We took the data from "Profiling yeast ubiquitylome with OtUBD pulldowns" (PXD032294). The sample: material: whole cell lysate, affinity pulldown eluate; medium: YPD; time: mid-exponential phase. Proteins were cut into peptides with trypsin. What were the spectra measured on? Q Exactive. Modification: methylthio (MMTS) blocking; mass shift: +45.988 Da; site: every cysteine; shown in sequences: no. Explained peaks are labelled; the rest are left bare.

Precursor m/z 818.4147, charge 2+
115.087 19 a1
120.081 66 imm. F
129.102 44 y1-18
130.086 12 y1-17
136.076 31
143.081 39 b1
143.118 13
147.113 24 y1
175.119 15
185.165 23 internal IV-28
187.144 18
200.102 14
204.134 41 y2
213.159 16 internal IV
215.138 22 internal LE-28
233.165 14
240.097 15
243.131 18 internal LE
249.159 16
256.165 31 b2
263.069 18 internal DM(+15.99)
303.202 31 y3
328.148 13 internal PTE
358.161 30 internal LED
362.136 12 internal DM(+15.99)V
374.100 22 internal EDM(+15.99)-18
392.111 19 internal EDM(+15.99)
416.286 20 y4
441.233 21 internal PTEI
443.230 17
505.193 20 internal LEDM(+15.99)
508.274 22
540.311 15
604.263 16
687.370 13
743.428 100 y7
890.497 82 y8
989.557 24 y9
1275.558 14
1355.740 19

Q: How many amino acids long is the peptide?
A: The peptide is 14 residues long.

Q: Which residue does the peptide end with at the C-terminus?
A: Lysine, written K.

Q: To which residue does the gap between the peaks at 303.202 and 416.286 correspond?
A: Between the peaks lies a gap of 113.084, matching leucine or isoleucine (L/I), for which the residue mass is 113.084.

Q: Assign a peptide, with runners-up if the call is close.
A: (+43.01)-VLEDM(+15.99)VFPTEIVGK
Confidence in the match: 85%

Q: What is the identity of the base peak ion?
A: The ion y7 accounts for m/z 743.428: the last 7 residues (PTEIVGK), charge 1+.

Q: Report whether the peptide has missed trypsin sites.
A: The peptide contains none.